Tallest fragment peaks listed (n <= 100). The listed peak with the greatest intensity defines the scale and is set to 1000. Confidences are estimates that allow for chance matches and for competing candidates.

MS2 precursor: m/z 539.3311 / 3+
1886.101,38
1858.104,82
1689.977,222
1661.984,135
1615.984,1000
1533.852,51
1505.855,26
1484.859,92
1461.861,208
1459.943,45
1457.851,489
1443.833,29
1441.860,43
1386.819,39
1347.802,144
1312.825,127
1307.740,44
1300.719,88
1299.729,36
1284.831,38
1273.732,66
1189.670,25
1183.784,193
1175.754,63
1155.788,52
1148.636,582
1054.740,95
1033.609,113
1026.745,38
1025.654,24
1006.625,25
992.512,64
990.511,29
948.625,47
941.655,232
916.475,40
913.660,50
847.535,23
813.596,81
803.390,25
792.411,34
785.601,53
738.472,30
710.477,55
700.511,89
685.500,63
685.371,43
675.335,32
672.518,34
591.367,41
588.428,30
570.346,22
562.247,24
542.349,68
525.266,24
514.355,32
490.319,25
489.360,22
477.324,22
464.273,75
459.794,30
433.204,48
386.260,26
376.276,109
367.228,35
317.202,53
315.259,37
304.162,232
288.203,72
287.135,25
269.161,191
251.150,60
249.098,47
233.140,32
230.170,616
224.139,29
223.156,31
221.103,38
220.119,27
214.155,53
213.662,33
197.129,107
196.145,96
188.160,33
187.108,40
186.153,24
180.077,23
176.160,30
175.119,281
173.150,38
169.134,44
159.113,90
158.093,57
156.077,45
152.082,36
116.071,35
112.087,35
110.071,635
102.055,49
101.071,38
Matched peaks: 101.071 is imm(Q), 102.055 is imm(E), 112.087 is imm(R-NH3), 158.093 is y1-NH3, 175.119 is y1, 230.170 is whole tag, 287.135 is y2-NH3, 304.162 is y2, 315.259 is a1, 433.204 is y3, 562.247 is y4, 672.518 is a2, 675.335 is y5, 700.511 is b2, 785.601 is a3, 803.390 is y6, 813.596 is b3, 913.660 is a4, 916.475 is y7, 941.655 is b4, 1026.745 is a5, 1054.740 is b5, 1155.788 is a6, 1183.784 is b6, 1273.732 is y8, 1284.831 is a7, 1312.825 is b7, 1441.860 is b8, 1615.984 is precursor
Match: [+229.1629]-LK[+229.1629]LQLEEER
Certainty: very high, 99%
Runners-up: none found
Mods: a TMT 6/10/11-plex tag on the N-terminus and a TMT 6/10/11-plex tag on K2 | Formula: C66[13C]8H128N16[15N]2O21 | Calculated mass: 1614.9711 Da | Precursor mass error: +0.3 ppm | Explained intensity: 40% | Bonds covered: 8 of 8 | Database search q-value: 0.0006 | Source protein: Leucine-rich repeat flightless-interacting protein 2 (LRRFIP2, Q9Y608) | Location: 587-595 | Protein's organism: Homo sapiens | Observed mass: 1614.971 Da

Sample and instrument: The specimen is from Homo sapiens. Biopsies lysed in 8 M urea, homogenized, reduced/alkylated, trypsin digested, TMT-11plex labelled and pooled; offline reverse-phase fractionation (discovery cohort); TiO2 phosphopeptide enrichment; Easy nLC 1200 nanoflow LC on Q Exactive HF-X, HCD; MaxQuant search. Experimental condition: material: esophageal biopsy; multiplexed: Barrett's esophagus, paired adjacent normal and non-Barrett's control biopsies. Digestion enzyme: trypsin. The data come from Q Exactive HF-X. Multiply charged fragments may be listed at their singly charged m/z, since the data were charge-deconvoluted.